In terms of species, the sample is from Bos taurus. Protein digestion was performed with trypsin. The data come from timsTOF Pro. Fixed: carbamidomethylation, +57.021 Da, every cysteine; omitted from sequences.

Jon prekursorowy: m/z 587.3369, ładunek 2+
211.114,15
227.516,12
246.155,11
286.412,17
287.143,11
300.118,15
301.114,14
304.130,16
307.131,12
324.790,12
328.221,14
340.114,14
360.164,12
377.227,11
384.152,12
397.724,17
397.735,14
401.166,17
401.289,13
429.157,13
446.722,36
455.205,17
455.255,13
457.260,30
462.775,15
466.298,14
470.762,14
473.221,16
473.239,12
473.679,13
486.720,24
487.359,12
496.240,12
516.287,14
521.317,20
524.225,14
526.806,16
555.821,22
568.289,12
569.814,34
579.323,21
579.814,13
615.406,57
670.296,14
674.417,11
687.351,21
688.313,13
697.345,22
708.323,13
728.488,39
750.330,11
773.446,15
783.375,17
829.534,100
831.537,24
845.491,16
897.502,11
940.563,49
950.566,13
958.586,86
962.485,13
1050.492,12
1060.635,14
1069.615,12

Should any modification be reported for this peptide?
No modifications to list.

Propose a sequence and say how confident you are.
NTETLELLLK [near certain, 99%]

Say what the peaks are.
429.157 = b4-NH3+; 473.221 = int ETLE; 521.317 = y9-H2O++; 615.406 = y5+; 670.296 = b6-H2O+; 688.313 = b6+; 728.488 = y6+; 829.534 = y7+; 940.563 = y8-H2O+; 958.586 = y8+

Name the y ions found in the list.
y5, y6, y7 and y8.

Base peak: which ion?
m/z 829.534 is assigned as y7+, that is, the last 7 residues (TLELLLK), charge 1+.

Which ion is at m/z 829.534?
mz=829.534; ion=y7+; description=the last 7 residues (TLELLLK), charge 1+

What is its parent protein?
Mitochondrial poly(A) polymerase (MTPAP, F1MSM5), residues 435 to 444.